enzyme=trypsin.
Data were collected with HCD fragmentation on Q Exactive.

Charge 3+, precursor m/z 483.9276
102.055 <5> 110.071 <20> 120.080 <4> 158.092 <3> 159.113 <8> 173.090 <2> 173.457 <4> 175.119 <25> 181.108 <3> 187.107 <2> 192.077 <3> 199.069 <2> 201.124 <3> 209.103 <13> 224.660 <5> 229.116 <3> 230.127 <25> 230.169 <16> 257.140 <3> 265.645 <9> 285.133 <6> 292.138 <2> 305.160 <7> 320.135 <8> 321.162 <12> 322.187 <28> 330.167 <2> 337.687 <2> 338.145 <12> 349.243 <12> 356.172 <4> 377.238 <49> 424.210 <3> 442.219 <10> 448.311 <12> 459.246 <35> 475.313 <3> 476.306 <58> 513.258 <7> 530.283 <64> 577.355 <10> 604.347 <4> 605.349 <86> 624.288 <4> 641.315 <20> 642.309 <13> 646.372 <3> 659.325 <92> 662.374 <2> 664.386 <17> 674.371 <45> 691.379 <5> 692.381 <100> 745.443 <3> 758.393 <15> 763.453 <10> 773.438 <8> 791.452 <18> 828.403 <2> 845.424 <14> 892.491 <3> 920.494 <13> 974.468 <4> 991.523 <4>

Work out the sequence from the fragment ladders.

At charge 3+, a precursor m/z of 483.9276 gives a neutral mass of 1448.761 Da.

Reading from the C-terminal end, the y series starts at water plus a proton (19.018):
y1 175.119: +156.101 = R
y2 322.187: +147.068 = F
y3 459.246: +137.059 = H
y4 530.283: +71.037 = A
y5 659.325: +129.042 = E
y6 758.393: +99.068 = V
y7 845.424: +87.031 = S
y8 974.468: +129.044 = E
Gap from the last y ion to MH+: 475.30 = a gap (could be F + V, after taking off the terminal +229.16, in either order)

We read the b series from the N-terminus, starting from a proton (1.007):
b1 377.238: +376.231 = F with the terminal +229.16
b2 476.306: +99.068 = V
b3 605.349: +129.043 = E
b4 692.381: +87.032 = S
b5 791.452: +99.071 = V
b6 920.494: +129.042 = E
b7 991.523: +71.029 = A
Between the last b ion and the whole peptide (MH+ - H2O): 440.23 = a gap, not read here

The matching sequence is [TMT6plex]-FVESVEAHFR, which has a calculated mass of 1448.762 Da.

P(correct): 99%
Fragment ions: 102.055 -> immonium E, 110.071 -> immonium H, 120.080 -> immonium F, 158.092 -> y1-NH3, 159.113 -> internal SV-CO, 175.119 -> y1, 181.108 -> internal AH-CO, 187.107 -> internal SV, 201.124 -> internal VE-CO, 209.103 -> internal AH, 229.116 -> internal VE, 230.127 -> y3^2, 230.169 -> tag ion, 257.140 -> internal HF-CO, 265.645 -> y4^2, 285.133 -> internal HF, 305.160 -> y2-NH3, 320.135 -> internal EAH-H2O, 321.162 -> y5-H2O^2, 322.187 -> y2, 330.167 -> y5^2, 338.145 -> internal EAH, 349.243 -> a1, 356.172 -> internal AHF, 377.238 -> b1, 442.219 -> y3-NH3, 448.311 -> a2, 459.246 -> y3, 476.306 -> b2, 513.258 -> y4-NH3, 530.283 -> y4, 577.355 -> a3, 605.349 -> b3, 641.315 -> y5-H2O, 659.325 -> y5, 664.386 -> a4, 674.371 -> b4-H2O, 692.381 -> b4, 758.393 -> y6, 763.453 -> a5, 773.438 -> b5-H2O, 791.452 -> b5, 828.403 -> y7-NH3, 845.424 -> y7, 892.491 -> a6, 920.494 -> b6, 974.468 -> y8, 991.523 -> b7